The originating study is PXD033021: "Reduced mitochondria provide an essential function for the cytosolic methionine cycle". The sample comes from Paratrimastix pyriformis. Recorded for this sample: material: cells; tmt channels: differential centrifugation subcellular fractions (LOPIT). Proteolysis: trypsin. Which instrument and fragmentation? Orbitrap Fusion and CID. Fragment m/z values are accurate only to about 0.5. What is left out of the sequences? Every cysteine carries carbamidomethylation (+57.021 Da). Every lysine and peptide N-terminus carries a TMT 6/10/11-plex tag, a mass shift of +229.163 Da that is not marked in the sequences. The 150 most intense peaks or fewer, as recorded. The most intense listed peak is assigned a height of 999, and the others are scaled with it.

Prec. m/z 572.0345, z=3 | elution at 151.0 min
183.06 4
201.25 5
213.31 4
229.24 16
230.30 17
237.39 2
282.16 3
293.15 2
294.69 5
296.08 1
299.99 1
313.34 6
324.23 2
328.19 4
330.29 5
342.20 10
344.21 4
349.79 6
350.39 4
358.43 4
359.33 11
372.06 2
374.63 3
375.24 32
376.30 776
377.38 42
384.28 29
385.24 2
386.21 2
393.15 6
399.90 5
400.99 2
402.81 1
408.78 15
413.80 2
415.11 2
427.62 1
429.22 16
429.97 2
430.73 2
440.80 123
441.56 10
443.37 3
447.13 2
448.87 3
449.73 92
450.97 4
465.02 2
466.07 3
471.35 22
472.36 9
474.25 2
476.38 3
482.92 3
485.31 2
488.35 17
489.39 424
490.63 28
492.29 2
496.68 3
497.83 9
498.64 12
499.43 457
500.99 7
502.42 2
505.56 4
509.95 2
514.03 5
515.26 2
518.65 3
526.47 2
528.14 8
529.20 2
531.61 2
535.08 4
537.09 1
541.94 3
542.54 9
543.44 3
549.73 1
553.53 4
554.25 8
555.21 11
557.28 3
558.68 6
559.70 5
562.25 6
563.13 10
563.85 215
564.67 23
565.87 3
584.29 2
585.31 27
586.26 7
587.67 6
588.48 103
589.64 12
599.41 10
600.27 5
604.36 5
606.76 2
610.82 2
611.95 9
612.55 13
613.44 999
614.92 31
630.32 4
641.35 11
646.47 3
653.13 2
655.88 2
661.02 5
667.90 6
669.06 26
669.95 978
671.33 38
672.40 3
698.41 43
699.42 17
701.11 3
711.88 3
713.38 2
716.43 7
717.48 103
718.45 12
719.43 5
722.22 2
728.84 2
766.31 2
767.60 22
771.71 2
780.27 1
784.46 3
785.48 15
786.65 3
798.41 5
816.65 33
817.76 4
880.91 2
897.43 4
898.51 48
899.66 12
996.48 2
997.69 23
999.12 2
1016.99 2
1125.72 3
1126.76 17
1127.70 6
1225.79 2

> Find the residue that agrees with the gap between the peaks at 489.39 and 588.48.
The difference is 99.09, which corresponds to valine (V), residue mass 99.07.

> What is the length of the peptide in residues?
12 residues.

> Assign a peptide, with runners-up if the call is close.
NAGIISLVEVLK
Probability correct: 99%
Not ruled out: n/a

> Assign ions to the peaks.
376.30 y1 | 377.38 y1 13C | 384.28 b6-18(2+) | 440.80 b7-18(2+) | 449.73 b7(2+) | 471.35 y2-18 | 472.36 y2-18 13C | 489.39 y2 | 499.43 b8(2+) | 563.85 b9(2+) | 585.31 b4 | 586.26 b4 13C | 588.48 y3 | 589.64 y3 13C | 613.44 b10(2+) | 669.95 b11(2+) | 698.41 b5 | 699.42 b5 13C | 717.48 y4 | 718.45 y4 13C | 767.60 b6-18 | 816.65 y5 | 817.76 y5 13C | 898.51 b7 | 899.66 b7 13C | 997.69 b8

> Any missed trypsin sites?
Missed sites: 0.